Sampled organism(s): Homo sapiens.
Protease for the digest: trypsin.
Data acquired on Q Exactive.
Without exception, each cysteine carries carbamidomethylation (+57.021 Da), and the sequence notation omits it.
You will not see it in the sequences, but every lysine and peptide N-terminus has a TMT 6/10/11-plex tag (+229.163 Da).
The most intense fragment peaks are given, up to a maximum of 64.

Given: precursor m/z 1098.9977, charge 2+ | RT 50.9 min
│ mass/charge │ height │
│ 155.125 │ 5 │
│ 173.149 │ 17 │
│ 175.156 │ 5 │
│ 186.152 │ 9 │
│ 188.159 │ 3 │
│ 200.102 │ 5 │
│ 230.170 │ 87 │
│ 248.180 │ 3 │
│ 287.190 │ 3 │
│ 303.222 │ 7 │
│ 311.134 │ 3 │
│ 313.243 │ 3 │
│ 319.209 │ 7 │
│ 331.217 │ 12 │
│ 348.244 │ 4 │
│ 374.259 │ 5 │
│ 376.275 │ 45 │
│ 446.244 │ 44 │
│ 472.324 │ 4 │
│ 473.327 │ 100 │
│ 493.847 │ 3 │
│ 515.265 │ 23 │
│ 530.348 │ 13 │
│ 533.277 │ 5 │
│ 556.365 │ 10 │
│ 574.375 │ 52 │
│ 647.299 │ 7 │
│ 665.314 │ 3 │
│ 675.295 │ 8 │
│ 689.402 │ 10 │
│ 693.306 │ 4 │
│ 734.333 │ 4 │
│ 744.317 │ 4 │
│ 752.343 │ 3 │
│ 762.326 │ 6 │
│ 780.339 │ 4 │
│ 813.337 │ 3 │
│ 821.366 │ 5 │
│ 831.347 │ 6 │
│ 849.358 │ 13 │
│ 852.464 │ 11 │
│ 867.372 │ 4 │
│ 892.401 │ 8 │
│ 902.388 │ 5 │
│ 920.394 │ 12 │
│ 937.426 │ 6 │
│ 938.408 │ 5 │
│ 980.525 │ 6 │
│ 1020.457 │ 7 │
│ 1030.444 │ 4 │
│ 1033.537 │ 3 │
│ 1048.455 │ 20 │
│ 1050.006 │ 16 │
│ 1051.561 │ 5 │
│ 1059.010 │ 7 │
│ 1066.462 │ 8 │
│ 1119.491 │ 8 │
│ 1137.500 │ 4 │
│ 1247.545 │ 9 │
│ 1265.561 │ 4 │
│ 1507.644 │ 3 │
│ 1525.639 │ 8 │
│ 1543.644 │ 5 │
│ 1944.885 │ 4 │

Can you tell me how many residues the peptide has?
Number of residues: 15.

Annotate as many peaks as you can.
376.275: y1+
473.327: y2+
574.375: y3+
689.402: y4+
852.464: y5+
980.525: y6+
1051.561: y7+
331.217: b1+
446.244: b2+
533.277: b3+
693.306: b4+
780.339: b5+
556.365: y3-H2O+
867.372: y13-H2O++
515.265: b3-H2O+
675.295: b4-H2O+
762.326: b5-H2O+
849.358: b6-H3PO4+
920.394: b7-H3PO4+
1048.455: b8-H3PO4+
1119.491: b9-H3PO4+
1247.545: b10-H3PO4+
1525.639: b12-H3PO4+
303.222: a1+
665.314: a4+
752.343: a5+
1050.006: p-H3PO4++
200.102: int. AQ
230.170: cleaved tag

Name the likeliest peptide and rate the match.
TDSCSS[+79.9663]AQAQYDTPK
Certainty: 0.95
Alternatives: nothing close

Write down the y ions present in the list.
y1, y2, y3, y4, y5, y6 and y7.

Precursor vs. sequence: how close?
theoretical_mz=1098.9979; error=-0.1 ppm.

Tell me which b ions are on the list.
b1, b2, b3, b4 and b5.

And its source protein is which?
Discoidin, CUB and LCCL domain-containing protein 2 (DCBLD2, Q96PD2), residues 722 to 736.